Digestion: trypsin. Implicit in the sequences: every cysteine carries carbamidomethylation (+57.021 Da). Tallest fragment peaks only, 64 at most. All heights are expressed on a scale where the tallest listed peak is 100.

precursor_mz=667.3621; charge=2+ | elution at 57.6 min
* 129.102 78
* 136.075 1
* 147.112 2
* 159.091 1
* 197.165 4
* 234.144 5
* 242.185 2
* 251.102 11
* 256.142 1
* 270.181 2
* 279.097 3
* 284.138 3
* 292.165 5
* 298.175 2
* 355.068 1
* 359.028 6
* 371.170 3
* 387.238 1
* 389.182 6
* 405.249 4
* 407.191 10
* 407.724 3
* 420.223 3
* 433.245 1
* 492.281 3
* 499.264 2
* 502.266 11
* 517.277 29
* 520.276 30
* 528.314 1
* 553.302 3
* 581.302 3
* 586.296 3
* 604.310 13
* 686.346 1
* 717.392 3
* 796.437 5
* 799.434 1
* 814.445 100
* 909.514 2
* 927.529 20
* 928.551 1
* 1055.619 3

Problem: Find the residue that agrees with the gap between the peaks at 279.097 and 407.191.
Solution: Gap 128.094: lysine (K), residue mass 128.095.

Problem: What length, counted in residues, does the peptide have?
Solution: The peptide is 11 residues long.

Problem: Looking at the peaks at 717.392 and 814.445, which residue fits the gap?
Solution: For a gap of 97.053, the match is proline (P), with residue mass 97.053.

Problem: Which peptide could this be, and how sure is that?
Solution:
1) DYKIPLSPWSK, probability 99%

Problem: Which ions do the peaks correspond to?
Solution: 129.102 y1-H2O, 136.075 immonium Y, 147.112 y1, 159.091 immonium W, 234.144 y2, 242.185 int. KI, 251.102 a2, 256.142 int. PW-CO, 279.097 b2, 284.138 int. PW, 292.165 int. YK, 298.175 int. PLS, 371.170 int. SPW, 389.182 b3-H2O, 405.249 int. YKI, 407.191 b3, 407.724 y7++, 420.223 y3, 492.281 a4, 499.264 y4-H2O, 502.266 b4-H2O, 517.277 y4, 520.276 b4, 528.314 y9++, 586.296 y5-H2O, 604.310 y5, 717.392 y6, 796.437 y7-H2O, 799.434 b7-H2O, 814.445 y7, 909.514 y8-H2O, 927.529 y8, 1055.619 y9

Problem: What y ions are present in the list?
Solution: y1, y2, y3, y4, y5, y6, y7, y8 and y9.